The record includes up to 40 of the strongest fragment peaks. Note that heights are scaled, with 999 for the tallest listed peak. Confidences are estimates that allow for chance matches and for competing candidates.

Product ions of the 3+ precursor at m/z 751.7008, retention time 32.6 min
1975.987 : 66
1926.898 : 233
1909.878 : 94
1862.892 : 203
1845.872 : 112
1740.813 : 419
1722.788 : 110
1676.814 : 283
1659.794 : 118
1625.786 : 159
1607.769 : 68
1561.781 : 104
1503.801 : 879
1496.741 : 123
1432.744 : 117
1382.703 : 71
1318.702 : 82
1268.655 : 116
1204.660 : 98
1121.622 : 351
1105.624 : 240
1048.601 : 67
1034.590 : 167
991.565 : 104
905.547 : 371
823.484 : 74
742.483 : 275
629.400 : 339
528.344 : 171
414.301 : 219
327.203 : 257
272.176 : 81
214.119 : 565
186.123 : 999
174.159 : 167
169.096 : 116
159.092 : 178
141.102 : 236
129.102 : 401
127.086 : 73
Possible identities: {"NVLWDENNM(+15.99)SEYLTNPK(+42.05)K": 0.85}
Molecular formula: C99H153N25O33S; Calculated monoisotopic mass: 2252.0783 Da; Error: +1.0 ppm; Matched intensity: 70%; Order taken from the database: N1-V2, T14-K18
Fragment ions:
y5: 629.400
y6: 742.483
y7: 905.547
y8: 1034.590
y9: 1121.622
y10: 1268.655
y11: 1382.703
y12: 1496.741
y13: 1625.786
y14: 1740.813
y15: 1926.898
b2: 214.119
b3: 327.203
y1-H2O: 129.102
y10-CH4SO: 1204.660
y11-CH4SO: 1318.702
y12-CH4SO: 1432.744
y13-CH4SO: 1561.781
y13-H2O: 1607.769
y14-CH4SO: 1676.814
y14-H2O: 1722.788
y15-CH4SO: 1862.892
y15-NH3: 1909.878
y16-CH4SO: 1975.987
a2: 186.123
Imm-W: 159.092

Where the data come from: Proteins were digested with trypsin.